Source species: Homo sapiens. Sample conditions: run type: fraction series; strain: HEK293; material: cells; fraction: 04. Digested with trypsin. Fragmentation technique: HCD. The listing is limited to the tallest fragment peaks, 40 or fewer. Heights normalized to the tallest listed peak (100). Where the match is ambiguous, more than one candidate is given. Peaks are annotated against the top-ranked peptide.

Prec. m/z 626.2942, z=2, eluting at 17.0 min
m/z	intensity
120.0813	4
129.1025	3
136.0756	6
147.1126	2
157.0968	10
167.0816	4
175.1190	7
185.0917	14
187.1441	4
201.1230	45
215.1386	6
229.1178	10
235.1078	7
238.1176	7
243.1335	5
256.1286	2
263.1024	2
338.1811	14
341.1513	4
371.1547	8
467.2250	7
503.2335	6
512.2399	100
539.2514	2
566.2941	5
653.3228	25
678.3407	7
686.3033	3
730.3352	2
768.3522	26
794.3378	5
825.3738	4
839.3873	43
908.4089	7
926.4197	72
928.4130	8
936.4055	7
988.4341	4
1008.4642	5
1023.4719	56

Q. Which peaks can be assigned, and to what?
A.
y9++ 512.2399
y8 926.4197
y9 1023.4719
a2 201.1230
y7 839.3873
y6 768.3522
y5 653.3228
y2 338.1811
int(PS) 185.0917
int(PS-CO) 157.0968
b2 229.1178
int(PSAD) 371.1547
int(PSA-H2O) 238.1176
y8-H2O 908.4089
y1 175.1190
y3 467.2250
immonium Y 136.0756
y9-H2O++ 503.2335
y4 566.2941
int(PS-H2O) 167.0816
b7 686.3033
int(PSA) 256.1286

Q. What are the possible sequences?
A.
  DLPSADSVQ(+0.98)YR	99%

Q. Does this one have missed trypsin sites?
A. No missed sites.

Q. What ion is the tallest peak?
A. m/z 512.2399 is due to y9++, that is, the last 9 residues (PSADSVQYR), charge 2+.

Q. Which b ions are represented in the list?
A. b2 and b7.

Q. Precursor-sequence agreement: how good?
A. m/z (calc) = 626.2962; error = -3.2 ppm.